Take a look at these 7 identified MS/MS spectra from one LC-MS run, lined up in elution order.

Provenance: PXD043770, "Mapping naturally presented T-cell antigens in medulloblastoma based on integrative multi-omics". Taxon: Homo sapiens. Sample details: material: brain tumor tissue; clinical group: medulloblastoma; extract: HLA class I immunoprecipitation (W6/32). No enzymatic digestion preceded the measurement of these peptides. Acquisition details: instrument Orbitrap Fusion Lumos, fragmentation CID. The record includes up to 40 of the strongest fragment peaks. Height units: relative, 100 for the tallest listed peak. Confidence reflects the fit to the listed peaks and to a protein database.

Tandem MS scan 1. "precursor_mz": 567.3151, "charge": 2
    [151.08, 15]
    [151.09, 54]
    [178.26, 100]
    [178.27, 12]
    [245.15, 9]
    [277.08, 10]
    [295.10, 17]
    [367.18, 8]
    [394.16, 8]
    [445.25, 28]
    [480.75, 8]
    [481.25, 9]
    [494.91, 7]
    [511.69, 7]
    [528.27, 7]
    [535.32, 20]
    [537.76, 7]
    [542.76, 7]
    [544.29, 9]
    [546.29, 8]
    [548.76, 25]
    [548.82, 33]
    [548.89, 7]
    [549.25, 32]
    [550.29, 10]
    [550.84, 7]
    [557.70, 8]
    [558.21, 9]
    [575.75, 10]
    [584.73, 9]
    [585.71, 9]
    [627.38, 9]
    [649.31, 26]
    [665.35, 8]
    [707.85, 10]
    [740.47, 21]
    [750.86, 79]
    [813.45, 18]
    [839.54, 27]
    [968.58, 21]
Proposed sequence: KEKLQIVEM(+15.99), 0.99
Mods: oxidation on M9
Calculated monoisotopic mass: 1132.6162 Da
Error: -0.5 ppm
Matched intensity: 18%
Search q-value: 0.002
Peak assignments:
mz,ion
277.08,y2-H2O
295.10,y2
394.16,y3
535.32,parent-CH4SO 2+
627.38,b5
740.47,b6
839.54,b7
968.58,b8

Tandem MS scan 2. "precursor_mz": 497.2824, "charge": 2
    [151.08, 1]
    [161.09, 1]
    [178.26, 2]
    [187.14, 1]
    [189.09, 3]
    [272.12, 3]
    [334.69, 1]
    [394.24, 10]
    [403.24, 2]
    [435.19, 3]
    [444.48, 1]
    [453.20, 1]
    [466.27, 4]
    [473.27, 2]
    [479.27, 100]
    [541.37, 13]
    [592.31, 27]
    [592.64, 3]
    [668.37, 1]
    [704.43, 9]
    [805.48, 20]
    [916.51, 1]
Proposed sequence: STTYPVVVK, 0.90
Mods: none
Calculated monoisotopic mass: 992.5542 Da
Error: -4.0 ppm
Matched intensity: 31%
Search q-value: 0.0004
Peak assignments:
mz,ion
161.09,a2
189.09,b2
272.12,b3-H2O
394.24,y7-H2O 2+
403.24,y7 2+
435.19,b4-H2O
453.20,b4
541.37,y5
704.43,y6
805.48,y7

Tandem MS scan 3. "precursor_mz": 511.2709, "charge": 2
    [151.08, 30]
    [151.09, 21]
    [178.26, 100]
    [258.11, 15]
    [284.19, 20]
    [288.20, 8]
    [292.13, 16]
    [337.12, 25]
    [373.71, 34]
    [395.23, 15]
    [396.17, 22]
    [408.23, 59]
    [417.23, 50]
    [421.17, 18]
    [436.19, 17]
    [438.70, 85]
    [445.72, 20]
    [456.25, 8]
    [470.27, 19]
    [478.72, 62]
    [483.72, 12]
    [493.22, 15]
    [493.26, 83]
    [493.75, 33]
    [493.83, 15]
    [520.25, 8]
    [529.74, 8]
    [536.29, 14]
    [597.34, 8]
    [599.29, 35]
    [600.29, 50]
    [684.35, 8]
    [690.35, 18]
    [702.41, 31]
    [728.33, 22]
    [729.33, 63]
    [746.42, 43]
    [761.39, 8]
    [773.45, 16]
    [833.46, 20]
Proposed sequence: M(+15.99)TATEALLR, 0.90
Mods: oxidation on M1
Calculated monoisotopic mass: 1020.5274 Da
Error: -0.1 ppm
Matched intensity: 8%
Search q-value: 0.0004
Peak assignments:
mz,ion
288.20,y2
292.13,a3
421.17,b4
702.41,y6
773.45,y7

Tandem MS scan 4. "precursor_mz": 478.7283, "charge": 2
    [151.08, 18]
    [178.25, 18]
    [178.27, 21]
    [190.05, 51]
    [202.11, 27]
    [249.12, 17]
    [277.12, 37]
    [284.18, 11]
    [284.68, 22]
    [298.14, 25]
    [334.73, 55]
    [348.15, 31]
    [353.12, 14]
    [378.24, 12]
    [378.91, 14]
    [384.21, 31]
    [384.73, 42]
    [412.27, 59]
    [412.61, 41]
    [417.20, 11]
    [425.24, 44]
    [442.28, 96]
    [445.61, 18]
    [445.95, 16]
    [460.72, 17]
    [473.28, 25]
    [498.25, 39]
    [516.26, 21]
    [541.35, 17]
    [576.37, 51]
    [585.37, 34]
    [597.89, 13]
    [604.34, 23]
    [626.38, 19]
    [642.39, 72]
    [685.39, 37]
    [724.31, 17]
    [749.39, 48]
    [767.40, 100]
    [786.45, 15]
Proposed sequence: (+42.01)-M(+15.99)YGSARTI, 0.90
Mods: acetylation on the N-terminus and oxidation on M1
Calculated monoisotopic mass: 955.4433 Da
Error: -1.3 ppm
Matched intensity: 30%
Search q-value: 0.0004
Peak assignments:
mz,ion
190.05,b1
353.12,b2
384.21,y7 2+
442.28,y4-H2O
604.34,y6
724.31,b6
749.39,y7-H2O
767.40,y7
Apparently also in the isolation window: DSITVPVAR/2 at m/z 479.27, with b4 417.20, b5 516.26, y5 541.35, y6 642.39

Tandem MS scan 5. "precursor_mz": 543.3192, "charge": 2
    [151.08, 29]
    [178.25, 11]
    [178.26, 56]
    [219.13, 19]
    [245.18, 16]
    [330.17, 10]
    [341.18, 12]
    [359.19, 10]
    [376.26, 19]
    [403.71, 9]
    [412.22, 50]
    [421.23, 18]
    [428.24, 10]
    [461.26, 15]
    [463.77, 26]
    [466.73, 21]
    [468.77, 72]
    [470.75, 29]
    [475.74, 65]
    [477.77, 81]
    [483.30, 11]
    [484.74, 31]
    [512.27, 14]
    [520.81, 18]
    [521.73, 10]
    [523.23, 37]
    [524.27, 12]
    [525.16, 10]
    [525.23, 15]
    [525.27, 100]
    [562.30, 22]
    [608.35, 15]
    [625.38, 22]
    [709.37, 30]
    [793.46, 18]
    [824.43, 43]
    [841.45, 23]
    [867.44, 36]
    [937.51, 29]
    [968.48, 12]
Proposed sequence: QQRLVSELI, 0.90
Mods: none
Calculated monoisotopic mass: 1084.6241 Da
Error: -0.2 ppm
Matched intensity: 36%
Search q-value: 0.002
Peak assignments:
mz,ion
245.18,y2
330.17,int SEL
412.22,b7-H2O 2+
421.23,b7 2+
461.26,y4
468.77,b8-H2O 2+
477.77,b8 2+
608.35,b5-NH3
625.38,b5
824.43,b7-NH3
841.45,b7
937.51,b8-NH3
Apparently also in the isolation window: YERLFGTTV/2 at m/z 543.28, with y2 219.13, y5 524.27, b4 562.30, b5 709.37, y7 793.46, b7 867.44, b8 968.48

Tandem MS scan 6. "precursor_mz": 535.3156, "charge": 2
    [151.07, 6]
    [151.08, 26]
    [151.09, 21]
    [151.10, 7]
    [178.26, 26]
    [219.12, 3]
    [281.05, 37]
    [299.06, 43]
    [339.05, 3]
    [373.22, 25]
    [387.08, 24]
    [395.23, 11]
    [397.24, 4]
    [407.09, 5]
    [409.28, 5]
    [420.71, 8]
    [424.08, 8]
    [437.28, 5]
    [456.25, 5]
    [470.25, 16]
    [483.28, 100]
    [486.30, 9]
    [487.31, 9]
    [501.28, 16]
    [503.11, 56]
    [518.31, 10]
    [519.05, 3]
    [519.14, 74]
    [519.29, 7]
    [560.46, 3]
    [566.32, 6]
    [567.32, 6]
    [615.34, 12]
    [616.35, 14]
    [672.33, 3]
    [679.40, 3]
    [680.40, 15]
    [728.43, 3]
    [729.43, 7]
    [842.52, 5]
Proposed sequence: EVIIEIPTR, 0.90
Mods: none
Calculated monoisotopic mass: 1068.6179 Da
Error: -1.2 ppm
Matched intensity: 10%
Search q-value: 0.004
Peak assignments:
mz,ion
373.22,y3
437.28,b4-H2O
486.30,y4
566.32,b5-H2O
615.34,y5
679.40,b6-H2O
728.43,y6

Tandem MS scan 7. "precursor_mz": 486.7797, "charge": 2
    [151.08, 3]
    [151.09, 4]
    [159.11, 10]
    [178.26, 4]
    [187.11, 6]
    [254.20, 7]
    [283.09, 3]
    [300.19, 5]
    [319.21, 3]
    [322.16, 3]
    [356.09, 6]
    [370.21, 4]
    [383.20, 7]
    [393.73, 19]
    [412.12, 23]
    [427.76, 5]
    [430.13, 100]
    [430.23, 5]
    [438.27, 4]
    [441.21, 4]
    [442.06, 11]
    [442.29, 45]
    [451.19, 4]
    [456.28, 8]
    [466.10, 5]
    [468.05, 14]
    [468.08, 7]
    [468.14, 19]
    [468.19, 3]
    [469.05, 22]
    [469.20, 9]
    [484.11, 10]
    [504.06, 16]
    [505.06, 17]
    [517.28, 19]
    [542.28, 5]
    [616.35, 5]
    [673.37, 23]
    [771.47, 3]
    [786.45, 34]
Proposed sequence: SVIGVFITH, 0.99
Mods: none
Calculated monoisotopic mass: 971.5440 Da
Error: +0.9 ppm
Matched intensity: 27%
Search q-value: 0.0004
Peak assignments:
mz,ion
159.11,a2
187.11,b2
300.19,b3
370.21,y3
393.73,y7 2+
438.27,b5-H2O
456.28,b5
517.28,y4
616.35,y5
673.37,y6
786.45,y7